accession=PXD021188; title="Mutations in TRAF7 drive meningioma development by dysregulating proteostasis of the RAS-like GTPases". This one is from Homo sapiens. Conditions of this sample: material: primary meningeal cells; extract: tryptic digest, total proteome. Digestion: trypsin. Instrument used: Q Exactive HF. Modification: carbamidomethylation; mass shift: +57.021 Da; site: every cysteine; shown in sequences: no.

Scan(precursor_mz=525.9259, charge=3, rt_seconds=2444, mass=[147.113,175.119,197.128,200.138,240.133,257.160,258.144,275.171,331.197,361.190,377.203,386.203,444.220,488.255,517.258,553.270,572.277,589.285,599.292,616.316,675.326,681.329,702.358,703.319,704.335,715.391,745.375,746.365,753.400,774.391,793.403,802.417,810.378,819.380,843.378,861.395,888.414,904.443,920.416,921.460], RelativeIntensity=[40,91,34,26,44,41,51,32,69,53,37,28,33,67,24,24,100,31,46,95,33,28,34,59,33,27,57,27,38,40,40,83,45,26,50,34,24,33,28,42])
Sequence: SRAEQMASVQNAQR [0.99]
Formula: C61H106N24O23S
Calculated monoisotopic mass: 1574.7583 Da
Intensity explained: 48%
Cleavages seen: 8 of 13
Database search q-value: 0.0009
Peak labels: y1 = 175.119, internal ASV-H2O = 240.133, internal ASV = 258.144, internal ASVQ = 386.203, b4 = 444.220, y4 = 488.255, b5 = 572.277, y5-NH3 = 599.292, y5 = 616.316, a6 = 675.326, b6 = 703.319, y6 = 715.391, y7 = 802.417, b8-H2O = 843.378, b8 = 861.395